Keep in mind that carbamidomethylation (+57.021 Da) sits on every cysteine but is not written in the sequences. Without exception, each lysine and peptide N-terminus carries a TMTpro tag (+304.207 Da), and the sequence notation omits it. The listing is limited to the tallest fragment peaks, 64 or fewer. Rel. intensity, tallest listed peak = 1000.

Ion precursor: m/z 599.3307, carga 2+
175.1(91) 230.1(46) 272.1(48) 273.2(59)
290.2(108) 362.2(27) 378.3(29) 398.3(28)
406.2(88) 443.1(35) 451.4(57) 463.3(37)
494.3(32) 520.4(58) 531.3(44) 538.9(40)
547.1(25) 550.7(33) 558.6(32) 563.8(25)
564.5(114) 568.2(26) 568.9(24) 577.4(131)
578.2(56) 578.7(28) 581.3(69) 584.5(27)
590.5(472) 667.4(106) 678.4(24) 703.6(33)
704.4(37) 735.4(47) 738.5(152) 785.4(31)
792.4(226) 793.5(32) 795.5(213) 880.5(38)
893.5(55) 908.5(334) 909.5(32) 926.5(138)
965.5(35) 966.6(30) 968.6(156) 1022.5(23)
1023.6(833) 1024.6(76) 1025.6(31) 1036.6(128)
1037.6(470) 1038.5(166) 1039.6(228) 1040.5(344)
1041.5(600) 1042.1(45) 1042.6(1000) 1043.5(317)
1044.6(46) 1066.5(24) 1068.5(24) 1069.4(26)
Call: TGGFAGIDR (99%)
Mods: only the fixed ones
Elemental formula: C46[13C]7H85N13[15N]2O16
Matched intensity: 39%
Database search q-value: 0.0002
Organism: Streptomyces formicae
Observed mass: 1196.647 Da
Order not fixed by the main ion series: none
Ions assigned:
175.1	y1
290.2	y2
531.3	y5
678.4	y6
735.4	y7
792.4	y8
406.2	b1
463.3	b2
520.4	b3
667.4	b4
738.5	b5
795.5	b6
908.5	b7
1023.6	b8
272.1	y2-H2O
273.2	y2-NH3
378.3	a1
880.5	a7
590.5	precursor-H2O^2+
793.5	y8 iso1
909.5	b7 iso1
1024.6	b8 iso1

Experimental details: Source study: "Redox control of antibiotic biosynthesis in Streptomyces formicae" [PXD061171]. The sample material stems from Streptomyces formicae. Conditions of this sample: material: whole-cell biomass; medium: SFM agar; time: 5 days growth. The digesting enzyme was trypsin. Spectra from Orbitrap Eclipse, fragmentation method CID. Fragment masses are of low resolution, good to about 0.5 m/z.